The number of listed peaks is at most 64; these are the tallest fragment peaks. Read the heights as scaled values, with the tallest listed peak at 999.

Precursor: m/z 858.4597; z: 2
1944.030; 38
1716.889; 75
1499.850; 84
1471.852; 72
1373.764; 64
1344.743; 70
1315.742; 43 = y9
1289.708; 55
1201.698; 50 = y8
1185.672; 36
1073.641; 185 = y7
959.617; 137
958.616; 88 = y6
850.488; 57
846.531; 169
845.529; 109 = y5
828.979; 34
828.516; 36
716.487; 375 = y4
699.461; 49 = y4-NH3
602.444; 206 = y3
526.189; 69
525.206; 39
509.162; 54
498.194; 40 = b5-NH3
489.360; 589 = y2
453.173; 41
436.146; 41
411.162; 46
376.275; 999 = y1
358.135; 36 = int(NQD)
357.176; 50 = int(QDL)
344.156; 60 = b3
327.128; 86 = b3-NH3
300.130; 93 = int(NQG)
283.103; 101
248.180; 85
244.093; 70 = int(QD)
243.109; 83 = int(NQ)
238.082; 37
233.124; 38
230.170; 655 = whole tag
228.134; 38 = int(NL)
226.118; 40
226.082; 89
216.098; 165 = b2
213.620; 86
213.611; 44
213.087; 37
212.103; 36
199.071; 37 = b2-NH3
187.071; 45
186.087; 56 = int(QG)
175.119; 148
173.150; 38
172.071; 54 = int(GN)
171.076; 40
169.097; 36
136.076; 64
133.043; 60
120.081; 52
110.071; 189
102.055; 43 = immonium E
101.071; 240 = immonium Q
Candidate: TNQGNQDLENLIK[+229.1629], 99%
PTMs: a TMT 6/10/11-plex tag on K13 | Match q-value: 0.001

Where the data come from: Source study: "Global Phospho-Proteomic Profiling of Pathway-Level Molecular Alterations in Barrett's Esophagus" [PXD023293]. The biological material was derived from Homo sapiens. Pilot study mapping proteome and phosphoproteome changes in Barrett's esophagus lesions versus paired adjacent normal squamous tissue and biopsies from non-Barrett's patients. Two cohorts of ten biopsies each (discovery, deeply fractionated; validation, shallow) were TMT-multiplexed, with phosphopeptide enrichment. The sample: material: esophageal biopsy; multiplexed: Barrett's esophagus, paired adjacent normal and non-Barrett's control biopsies. Peptides were produced with trypsin as the protease. Instrument | Q Exactive HF-X. Processing: isotope clusters collapsed and converted to charge 1; other peaks left as measured.